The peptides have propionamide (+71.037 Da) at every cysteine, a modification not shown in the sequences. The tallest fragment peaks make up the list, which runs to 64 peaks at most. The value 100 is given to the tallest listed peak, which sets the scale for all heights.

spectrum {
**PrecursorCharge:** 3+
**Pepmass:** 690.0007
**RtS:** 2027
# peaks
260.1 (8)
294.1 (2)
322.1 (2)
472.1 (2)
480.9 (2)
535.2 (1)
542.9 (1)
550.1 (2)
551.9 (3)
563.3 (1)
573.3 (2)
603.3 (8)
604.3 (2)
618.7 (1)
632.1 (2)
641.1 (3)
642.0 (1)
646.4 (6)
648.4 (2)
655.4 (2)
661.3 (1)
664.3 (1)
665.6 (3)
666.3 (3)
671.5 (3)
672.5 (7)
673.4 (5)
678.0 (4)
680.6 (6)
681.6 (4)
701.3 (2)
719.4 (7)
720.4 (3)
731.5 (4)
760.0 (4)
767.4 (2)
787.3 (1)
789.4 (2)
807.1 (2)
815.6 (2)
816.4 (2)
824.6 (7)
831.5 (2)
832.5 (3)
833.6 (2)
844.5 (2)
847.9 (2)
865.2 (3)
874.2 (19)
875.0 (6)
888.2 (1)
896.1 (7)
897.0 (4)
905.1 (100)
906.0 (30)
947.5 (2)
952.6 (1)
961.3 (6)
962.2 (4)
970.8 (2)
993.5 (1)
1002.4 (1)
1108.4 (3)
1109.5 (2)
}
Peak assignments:
m/z 260.1: y2
m/z 719.4: y6
m/z 832.5: y7
m/z 480.9: y8(2+)
m/z 760.0: y13(2+)
m/z 824.6: y14(2+)
m/z 874.2: y15(2+)
m/z 322.1: b2
m/z 1108.4: b9
m/z 905.1: b15(2+)
m/z 720.4: y6 13C
m/z 833.6: y7 13C
m/z 1109.5: b9 13C
Top hit: FCVEKEGEDQISEKDIK
Posterior probability: 0.99
Modified residues: only the fixed ones
Chemical formula: C88H142N22O33S
Intensity explained: 49%
Precursor neutral mass: 2066.980 Da

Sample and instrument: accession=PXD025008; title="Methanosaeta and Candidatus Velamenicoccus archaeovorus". Differential ultracentrifugation (10 000 S and 100 S), protein extraction, SDS-PAGE with 10 slices per lane, in-gel trypsin digestion, C18 ZipTip cleanup, Easy-nLC II nano-HPLC with LTQ Orbitrap Velos MS/MS. The sample: run type: fraction series; organism: Methanosaeta and Candidatus Velamenicoccus archaeovorus (enrichment culture); material: cells; medium: methanogenic medium with limonene as carbon source; extract: 10 000 S pellet (10kS cells); fraction: gel slice 04. Protease used: trypsin. Setup: LTQ Orbitrap Velos, CID. Expect fragment mass errors of up to 0.5 m/z.